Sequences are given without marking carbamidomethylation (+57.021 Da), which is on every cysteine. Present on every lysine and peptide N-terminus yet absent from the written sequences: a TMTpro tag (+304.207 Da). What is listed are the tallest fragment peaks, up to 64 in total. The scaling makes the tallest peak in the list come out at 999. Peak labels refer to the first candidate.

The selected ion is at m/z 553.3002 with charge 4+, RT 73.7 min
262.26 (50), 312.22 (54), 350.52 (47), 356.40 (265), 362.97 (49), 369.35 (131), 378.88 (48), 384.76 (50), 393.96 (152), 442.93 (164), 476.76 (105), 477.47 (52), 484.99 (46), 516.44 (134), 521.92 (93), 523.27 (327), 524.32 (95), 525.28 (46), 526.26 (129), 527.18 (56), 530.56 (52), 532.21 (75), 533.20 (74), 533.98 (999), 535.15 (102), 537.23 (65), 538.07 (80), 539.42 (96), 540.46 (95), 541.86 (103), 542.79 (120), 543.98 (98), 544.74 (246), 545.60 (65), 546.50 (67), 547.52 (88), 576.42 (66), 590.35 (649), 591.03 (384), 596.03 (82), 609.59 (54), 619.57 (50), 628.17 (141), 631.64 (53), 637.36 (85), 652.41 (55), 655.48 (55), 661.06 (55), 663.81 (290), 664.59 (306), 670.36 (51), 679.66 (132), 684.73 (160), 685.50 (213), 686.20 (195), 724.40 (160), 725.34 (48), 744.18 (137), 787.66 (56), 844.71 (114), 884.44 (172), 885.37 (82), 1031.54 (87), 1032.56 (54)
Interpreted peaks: y4++ (262.26), y2+ (312.22), y6++ (362.97), b1++ (369.35), y7++ (442.93), b3++ (476.76), y8++ (516.44), y4+ (523.27), y4+ 13C (524.32), b4++ (533.98), b5++ (590.35), y5+ (637.36), b6++ (663.81), b12+++ (679.66), y6+ (724.40), y6+ 13C (725.34), b7++ (744.18), b8++ (787.66), b9++ (844.71), y7+ (884.44), y7+ 13C (885.37), y8+ (1031.54), y8+ 13C (1032.56)
Peptide matches:
  KTNNIFCSNPNHR | 0.99
Modified residues: only the fixed ones; Theoretical neutral mass: 2209.1671 Da; Bond coverage: 10 of 12; Protein match: Protein PML (PML, P29590); Residues: 183-195

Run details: The sample was taken from Homo sapiens. Recorded for this sample: strain: HEK293A; material: cells; extract: streptavidin pulldown of biotinylated proteins; multiplexed conditions: Galphaq(Q209L)-TurboID, Galphaq(wild type)-TurboID, TurboID-CaaX control. Proteins were subjected to digestion with trypsin. Acquisition details: instrument Orbitrap Fusion, fragmentation CID. Fragment tolerance: 0.5 m/z.